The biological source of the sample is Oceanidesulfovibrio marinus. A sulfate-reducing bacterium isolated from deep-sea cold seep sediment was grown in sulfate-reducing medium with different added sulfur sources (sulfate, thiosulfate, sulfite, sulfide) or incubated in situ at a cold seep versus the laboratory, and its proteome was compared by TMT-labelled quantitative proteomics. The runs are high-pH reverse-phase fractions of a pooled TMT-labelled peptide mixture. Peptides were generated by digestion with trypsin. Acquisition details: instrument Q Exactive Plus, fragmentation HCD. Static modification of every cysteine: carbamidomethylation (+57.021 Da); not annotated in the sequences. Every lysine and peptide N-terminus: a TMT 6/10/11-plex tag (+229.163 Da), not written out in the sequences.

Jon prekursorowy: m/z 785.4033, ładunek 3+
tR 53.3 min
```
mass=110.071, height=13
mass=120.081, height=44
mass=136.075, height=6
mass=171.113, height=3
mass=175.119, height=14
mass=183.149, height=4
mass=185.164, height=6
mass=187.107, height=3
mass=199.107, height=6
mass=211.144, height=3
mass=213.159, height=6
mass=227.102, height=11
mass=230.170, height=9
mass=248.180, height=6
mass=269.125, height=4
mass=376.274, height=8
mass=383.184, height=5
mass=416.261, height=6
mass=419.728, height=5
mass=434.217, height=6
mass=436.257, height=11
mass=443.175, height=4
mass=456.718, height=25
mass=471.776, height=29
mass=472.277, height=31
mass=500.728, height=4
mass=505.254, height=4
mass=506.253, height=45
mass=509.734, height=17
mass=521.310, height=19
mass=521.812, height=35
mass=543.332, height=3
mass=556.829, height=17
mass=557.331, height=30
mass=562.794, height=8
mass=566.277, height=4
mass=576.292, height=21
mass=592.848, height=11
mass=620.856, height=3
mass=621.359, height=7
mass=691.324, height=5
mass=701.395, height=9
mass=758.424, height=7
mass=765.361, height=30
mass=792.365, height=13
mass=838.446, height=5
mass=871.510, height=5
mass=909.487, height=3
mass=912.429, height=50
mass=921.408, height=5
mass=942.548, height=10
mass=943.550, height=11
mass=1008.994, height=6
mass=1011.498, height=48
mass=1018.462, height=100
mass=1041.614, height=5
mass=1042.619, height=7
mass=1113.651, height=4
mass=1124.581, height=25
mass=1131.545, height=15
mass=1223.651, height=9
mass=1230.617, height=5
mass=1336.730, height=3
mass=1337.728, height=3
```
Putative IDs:
1. YGGEEFVLVLPETDAAGAMR (confidence 0.99)
Modified residues: only the fixed ones; Elemental formula: C102[13C]4H165N24[15N]O33S; Theoretical neutral mass: 2353.1827 Da; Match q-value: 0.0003; Protein's organism: Oceanidesulfovibrio marinus; Order taken from the database: Y1-E5, G17-M19
Explained peaks:
```
mass=110.071, height=13 [none]
mass=120.081, height=44 [imm F]
mass=136.075, height=6 [imm Y]
mass=171.113, height=3 [none]
mass=175.119, height=14 [y(1)]
mass=183.149, height=4 [int LP-CO]
mass=185.164, height=6 [int VL-CO]
mass=187.107, height=3 [none]
mass=199.107, height=6 [int PE-CO]
mass=211.144, height=3 [int LP]
mass=213.159, height=6 [int VL]
mass=227.102, height=11 [int PE]
mass=230.170, height=9 [tag ion]
mass=248.180, height=6 [none]
mass=269.125, height=4 [none]
mass=376.274, height=8 [none]
mass=383.184, height=5 [none]
mass=416.261, height=6 [none]
mass=419.728, height=5 [none]
mass=434.217, height=6 [y(4)]
mass=436.257, height=11 [none]
mass=443.175, height=4 [int PETD]
mass=456.718, height=25 [none]
mass=471.776, height=29 [none]
mass=472.277, height=31 [none]
mass=500.728, height=4 [y(10)-H2O++]
mass=505.254, height=4 [y(5)]
mass=506.253, height=45 [none]
mass=509.734, height=17 [y(10)++]
mass=521.310, height=19 [none]
mass=521.812, height=35 [none]
mass=543.332, height=3 [none]
mass=556.829, height=17 [none]
mass=557.331, height=30 [none]
mass=562.794, height=8 [none]
mass=566.277, height=4 [y(11)++]
mass=576.292, height=21 [y(6)]
mass=592.848, height=11 [none]
mass=620.856, height=3 [none]
mass=621.359, height=7 [none]
mass=691.324, height=5 [y(7)]
mass=701.395, height=9 [none]
mass=758.424, height=7 [none]
mass=765.361, height=30 [b(5)]
mass=792.365, height=13 [y(8)]
mass=838.446, height=5 [none]
mass=871.510, height=5 [none]
mass=909.487, height=3 [none]
mass=912.429, height=50 [b(6)]
mass=921.408, height=5 [y(9)]
mass=942.548, height=10 [none]
mass=943.550, height=11 [none]
mass=1008.994, height=6 [none]
mass=1011.498, height=48 [b(7)]
mass=1018.462, height=100 [y(10)]
mass=1041.614, height=5 [none]
mass=1042.619, height=7 [none]
mass=1113.651, height=4 [none]
mass=1124.581, height=25 [b(8)]
mass=1131.545, height=15 [y(11)]
mass=1223.651, height=9 [b(9)]
mass=1230.617, height=5 [y(12)]
mass=1336.730, height=3 [b(10)]
mass=1337.728, height=3 [b(10) M+1]
```